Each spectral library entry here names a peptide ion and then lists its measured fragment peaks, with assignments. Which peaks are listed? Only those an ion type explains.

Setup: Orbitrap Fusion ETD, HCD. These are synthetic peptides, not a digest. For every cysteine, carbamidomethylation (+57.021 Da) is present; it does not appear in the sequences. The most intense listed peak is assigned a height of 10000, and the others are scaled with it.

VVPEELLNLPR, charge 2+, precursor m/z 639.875
171.149[1689] a2
175.119[349] y1
199.108[886] internal PE-CO
199.143[618] b2
227.102[1682] internal PE
272.171[1057] y2
356.145[1283] internal PEE
385.255[408] y3
469.229[720] internal PEEL
499.297[1226] y4
531.798[488] y9-H2O^2+
532.293[282] y9-NH3^2+
540.805[10000] y9^2+
582.315[254] internal PEELL
590.338[193] y10^2+
612.382[1677] y5
696.355[218] internal PEELLN
725.465[1373] y6
854.508[2920] y7
983.551[1517] y8
1080.604[3523] y9
Estimated probability: 0.99